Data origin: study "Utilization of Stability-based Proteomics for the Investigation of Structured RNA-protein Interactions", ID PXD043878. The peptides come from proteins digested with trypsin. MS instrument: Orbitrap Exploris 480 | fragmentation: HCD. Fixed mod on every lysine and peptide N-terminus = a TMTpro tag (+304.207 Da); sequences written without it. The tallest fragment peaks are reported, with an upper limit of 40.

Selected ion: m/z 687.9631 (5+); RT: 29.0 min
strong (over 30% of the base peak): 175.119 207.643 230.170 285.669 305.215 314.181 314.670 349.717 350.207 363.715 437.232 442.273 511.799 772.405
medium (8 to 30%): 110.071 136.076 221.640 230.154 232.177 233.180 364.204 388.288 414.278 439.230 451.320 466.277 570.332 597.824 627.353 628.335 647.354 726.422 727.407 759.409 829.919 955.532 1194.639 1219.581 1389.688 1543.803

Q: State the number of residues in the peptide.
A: 23 residues in total.

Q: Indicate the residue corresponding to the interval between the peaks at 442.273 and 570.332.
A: A gap of 128.059 fits glutamine (Q), residue mass 128.059.

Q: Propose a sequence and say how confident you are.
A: HQGVM[Oxidation]VGMGQKDSYVGDEAQSKR
Confidence in the match: strong
Other candidates: HQGVMVGM[Oxidation]GQKDSYVGDEAQSKR (very weak)

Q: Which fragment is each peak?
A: 110.07 is H immonium, 136.08 is Y immonium, 175.12 is y1, 221.64 is b1++, 285.67 is b2++, 305.22 is cleaved tag, 314.18 is b3++, 363.72 is b4++, 414.28 is a1, 437.23 is b5++, 442.27 is b1, 511.80 is y6++, 570.33 is b2, 597.82 is y8++, 627.35 is b3, 647.35 is y9++, 726.42 is b4, 759.41 is y15+++, 772.41 is y11++, 829.92 is y12++, 1194.64 is y8, 1543.80 is y11

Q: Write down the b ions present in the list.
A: b1, b2, b3, b4 and b5.

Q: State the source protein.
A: Actin, cytoplasmic 2 (ACTG1, P63261), residues 40 to 62 (shared; other genes: 5).